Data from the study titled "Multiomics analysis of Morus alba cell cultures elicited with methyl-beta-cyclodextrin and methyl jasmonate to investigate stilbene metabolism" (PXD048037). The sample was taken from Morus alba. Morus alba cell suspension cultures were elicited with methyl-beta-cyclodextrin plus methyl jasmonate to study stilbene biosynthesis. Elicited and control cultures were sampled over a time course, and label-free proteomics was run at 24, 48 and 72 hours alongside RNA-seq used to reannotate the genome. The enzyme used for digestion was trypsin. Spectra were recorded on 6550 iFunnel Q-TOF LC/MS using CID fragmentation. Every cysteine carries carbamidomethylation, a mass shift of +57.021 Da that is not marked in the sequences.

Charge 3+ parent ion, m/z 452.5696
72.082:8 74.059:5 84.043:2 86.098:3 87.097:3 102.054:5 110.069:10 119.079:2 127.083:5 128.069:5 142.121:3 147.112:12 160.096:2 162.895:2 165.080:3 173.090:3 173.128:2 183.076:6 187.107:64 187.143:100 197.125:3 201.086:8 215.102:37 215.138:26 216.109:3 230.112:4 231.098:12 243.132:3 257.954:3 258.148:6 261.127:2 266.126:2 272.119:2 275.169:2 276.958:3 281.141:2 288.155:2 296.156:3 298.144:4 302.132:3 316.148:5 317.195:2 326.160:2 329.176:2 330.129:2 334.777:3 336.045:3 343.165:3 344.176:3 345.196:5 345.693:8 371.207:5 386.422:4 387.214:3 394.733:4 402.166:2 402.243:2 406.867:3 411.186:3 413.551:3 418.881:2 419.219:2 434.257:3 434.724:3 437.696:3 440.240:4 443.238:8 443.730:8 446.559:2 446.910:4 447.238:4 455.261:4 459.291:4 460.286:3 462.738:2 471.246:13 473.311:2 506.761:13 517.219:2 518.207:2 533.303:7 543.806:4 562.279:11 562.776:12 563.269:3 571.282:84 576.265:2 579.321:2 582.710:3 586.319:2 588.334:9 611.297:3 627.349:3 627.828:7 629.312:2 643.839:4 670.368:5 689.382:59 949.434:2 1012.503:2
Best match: TIEAEAAHGTVTR, moderate or TLEAEAAHGTVTR, very weak
Leucine and isoleucine cannot be told apart here.
Identified fragments, taking the likeliest candidate: 72.082 is imm V; 74.059 is a1; 84.043 is imm E-H2O; 86.098 is imm L/I; 102.054 is imm E; 110.069 is imm H; 173.090 is internal EA-CO; 183.076 is internal EA-H2O; 187.143 is a2; 197.125 is b2-H2O; 201.086 is internal EA; 215.138 is b2; 243.132 is internal IE; 258.148 is y5-H2O++; 266.126 is internal AHG; 330.129 is internal EAE; 344.176 is b3; 371.207 is y7++; 446.559 is prec-H2O+++; 462.738 is y9-NH3++; 471.246 is y9++; 506.761 is y10++; 533.303 is y5; 562.279 is y11-H2O++; 562.776 is y11-NH3++; 571.282 is y11++; 627.828 is y12++; 670.368 is y6; 1012.503 is y10